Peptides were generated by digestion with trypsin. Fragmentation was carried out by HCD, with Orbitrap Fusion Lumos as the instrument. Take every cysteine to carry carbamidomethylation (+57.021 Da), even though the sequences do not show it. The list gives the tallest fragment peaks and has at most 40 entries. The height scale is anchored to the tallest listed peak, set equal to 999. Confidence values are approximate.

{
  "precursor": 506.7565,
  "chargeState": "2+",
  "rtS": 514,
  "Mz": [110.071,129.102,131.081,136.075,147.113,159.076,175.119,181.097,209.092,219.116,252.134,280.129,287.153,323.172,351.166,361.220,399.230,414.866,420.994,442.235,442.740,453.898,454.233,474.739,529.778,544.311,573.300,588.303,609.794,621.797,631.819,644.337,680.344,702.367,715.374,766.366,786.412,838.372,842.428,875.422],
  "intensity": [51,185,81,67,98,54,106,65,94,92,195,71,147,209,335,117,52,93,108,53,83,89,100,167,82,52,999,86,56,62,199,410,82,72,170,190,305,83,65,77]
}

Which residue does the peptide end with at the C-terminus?
Arginine (R).

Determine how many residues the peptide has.
It has 10 residues.

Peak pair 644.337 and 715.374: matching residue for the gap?
They sit 71.037 apart, and that matches alanine (A) (residue mass 71.037).

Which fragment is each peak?
y1 +R 175.119, y3 +SV 361.220, y5 +PD 573.300, y5 2+ 287.153, y6 +A 644.337, y7 +A 715.374, y8 +A 786.412, y9 2+ +P 442.235, b2-H2O 209.092, b3-H2O 280.129, b4-H2O 351.166

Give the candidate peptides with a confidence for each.
* EPAAAPDSVR [99%]

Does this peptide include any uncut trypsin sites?
It has none.

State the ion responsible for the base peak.
For m/z 573.300, the assignment is y5: the last 5 residues (PDSVR), charge 1+.

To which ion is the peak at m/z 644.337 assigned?
It is y6 at m/z 644.337: the last 6 residues (APDSVR), charge 1+.